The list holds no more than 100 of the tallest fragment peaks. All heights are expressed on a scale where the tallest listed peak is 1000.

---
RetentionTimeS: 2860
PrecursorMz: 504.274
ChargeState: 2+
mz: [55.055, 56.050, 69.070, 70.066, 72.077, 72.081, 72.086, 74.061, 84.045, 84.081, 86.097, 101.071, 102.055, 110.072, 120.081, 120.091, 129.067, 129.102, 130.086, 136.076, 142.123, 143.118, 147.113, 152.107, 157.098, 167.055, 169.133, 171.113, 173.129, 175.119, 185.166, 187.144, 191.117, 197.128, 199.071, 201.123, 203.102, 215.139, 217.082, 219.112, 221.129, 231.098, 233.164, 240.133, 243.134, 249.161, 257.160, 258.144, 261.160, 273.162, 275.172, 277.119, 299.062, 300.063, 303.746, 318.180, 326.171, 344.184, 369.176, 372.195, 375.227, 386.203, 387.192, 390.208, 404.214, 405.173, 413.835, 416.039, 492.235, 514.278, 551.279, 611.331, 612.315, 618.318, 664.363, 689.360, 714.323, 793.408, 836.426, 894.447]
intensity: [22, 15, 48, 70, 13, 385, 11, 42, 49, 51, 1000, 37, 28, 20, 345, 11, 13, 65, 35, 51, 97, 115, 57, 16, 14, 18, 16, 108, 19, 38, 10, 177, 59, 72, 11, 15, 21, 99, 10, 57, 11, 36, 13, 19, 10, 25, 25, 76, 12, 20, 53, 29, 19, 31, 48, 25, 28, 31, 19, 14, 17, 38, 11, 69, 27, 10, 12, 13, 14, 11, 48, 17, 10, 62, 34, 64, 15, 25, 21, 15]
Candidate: ITELFEQK
Conf.: 99%
PTMs: none
Matched intensity: 59%
Cleavages seen: 7 of 7
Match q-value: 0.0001
Precursor neutral mass: 1006.533 Da
Residues the ladder does not order: none
Assigned peaks: 74.06 = immonium T; 84.05 = immonium E-H2O; 84.08 = immonium K-NH3; 86.10 = immonium L/I; 101.07 = immonium Q; 102.06 = immonium E; 120.08 = immonium F; 129.10 = y1-H2O; 130.09 = y1-NH3; 147.11 = y1; 187.14 = a2; 197.13 = b2-H2O; 203.10 = int. TE-CO; 215.14 = b2; 231.10 = int. TE; 233.16 = int. LF-CO; 243.13 = int. EL; 257.16 = y2-H2O; 258.14 = y2-NH3; 261.16 = int. LF; 275.17 = y2; 277.12 = int. FE; 326.17 = b3-H2O; 344.18 = b3; 386.20 = y3-H2O; 387.19 = y3-NH3; 404.21 = y3; 405.17 = int. FEQ; 551.28 = y4; 664.36 = y5; 793.41 = y6; 894.45 = y7

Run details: Source organism: Fructobacillus tropaeoli. Sample conditions: strain: CRL 2034; material: cell-free extract; medium: MRSf; time: 24 h growth; extract: size-exclusion chromatography selenium peak fraction, trypsin digest. The sample was digested using trypsin. The instrument was Q Exactive HF, and the fragmentation method was HCD.